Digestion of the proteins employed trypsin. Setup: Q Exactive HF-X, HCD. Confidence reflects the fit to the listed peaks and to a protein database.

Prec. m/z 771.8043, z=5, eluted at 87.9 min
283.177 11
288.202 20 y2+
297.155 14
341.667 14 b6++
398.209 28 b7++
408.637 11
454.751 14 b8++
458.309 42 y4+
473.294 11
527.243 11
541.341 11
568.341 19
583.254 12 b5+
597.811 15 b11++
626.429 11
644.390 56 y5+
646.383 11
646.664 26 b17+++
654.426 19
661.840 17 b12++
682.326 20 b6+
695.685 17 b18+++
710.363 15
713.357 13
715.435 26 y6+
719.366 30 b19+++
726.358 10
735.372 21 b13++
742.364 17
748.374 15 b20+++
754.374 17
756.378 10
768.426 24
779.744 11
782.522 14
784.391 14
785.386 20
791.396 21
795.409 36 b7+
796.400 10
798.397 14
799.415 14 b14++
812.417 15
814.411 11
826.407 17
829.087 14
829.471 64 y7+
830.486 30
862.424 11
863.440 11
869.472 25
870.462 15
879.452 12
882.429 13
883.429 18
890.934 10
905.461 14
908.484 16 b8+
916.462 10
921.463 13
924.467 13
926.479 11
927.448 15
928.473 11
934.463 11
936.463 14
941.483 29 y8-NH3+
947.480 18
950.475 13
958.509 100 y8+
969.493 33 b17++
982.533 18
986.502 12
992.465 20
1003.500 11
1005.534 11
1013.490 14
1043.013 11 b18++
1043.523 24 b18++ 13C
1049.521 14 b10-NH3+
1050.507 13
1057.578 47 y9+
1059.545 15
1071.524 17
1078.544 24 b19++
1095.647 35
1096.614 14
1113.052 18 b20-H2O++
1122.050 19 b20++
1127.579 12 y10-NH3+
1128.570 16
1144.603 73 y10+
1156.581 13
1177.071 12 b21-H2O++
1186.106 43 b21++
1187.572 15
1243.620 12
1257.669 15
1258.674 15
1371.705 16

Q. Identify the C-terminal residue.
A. Arginine, written R.

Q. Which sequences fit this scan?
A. DSSRHVILGTQQFKPNEFASQINLSVENAWGILR (0.99)

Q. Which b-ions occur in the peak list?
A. b5, b6, b7, b8, b11, b12, b13, b14, b17, b18, b19, b20 and b21.